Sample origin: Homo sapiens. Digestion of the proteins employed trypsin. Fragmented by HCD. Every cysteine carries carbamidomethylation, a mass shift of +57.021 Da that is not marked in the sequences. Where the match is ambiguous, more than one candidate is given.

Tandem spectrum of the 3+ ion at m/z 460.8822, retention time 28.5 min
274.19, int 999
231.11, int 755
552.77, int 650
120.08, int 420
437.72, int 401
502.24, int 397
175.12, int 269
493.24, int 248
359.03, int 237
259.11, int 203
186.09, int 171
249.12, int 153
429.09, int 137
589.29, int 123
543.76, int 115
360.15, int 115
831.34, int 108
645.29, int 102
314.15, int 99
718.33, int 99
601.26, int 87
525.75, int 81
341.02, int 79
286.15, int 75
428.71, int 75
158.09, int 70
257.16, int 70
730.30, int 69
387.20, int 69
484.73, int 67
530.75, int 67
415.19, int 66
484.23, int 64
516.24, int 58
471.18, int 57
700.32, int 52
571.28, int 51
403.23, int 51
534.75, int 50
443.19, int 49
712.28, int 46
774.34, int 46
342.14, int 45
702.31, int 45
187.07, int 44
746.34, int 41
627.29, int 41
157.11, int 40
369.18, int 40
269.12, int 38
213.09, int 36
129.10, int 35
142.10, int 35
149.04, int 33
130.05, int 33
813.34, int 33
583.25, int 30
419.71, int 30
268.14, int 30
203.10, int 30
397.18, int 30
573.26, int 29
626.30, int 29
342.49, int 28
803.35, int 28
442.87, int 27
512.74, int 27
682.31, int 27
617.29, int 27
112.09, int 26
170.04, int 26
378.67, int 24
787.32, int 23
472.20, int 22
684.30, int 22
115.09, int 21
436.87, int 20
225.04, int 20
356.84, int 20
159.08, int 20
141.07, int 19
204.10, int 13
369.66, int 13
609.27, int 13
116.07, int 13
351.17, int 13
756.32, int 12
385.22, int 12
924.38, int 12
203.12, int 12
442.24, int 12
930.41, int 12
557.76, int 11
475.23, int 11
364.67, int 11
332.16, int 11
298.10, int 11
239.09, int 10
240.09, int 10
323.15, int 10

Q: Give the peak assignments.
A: {"274.19": "y2", "552.77": "y9^2", "120.08": "Imm-F", "437.72": "y7^2", "502.24": "y8^2", "175.12": "y1", "493.24": "y8-18^2", "259.11": "b2-18", "249.12": "a2", "589.29": "y5", "543.76": "y9-18^2", "360.15": "b3-18", "645.29": "b5-18", "718.33": "y6", "286.15": "int. ER", "428.71": "y7-18^2", "158.09": "y1-17", "257.16": "y2-17", "387.20": "int. TER", "415.19": "int. ERE", "516.24": "int. TERE", "700.32": "y6-18", "571.28": "y5-18", "403.23": "y3", "774.34": "b6-18", "187.07": "int. Q(deam)G", "157.11": "y1-18", "369.18": "int. TER-18", "268.14": "int. ER-18", "397.18": "int. ERE-18", "626.30": "y10^2", "617.29": "y10-18^2", "112.09": "Imm-R-17", "159.08": "int. Q(deam)G-28", "385.22": "y3-18", "442.24": "y4-18", "332.16": "b5^2"}

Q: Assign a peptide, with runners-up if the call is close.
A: EFTEREQ(deam)GEVR (firm, 99%)

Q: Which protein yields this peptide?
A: Ubiquitin carboxyl-terminal hydrolase isozyme L1 (UCHL1, P09936), residues 203 to 213.

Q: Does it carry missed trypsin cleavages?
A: Cleavage was missed after R5, for a total of 1.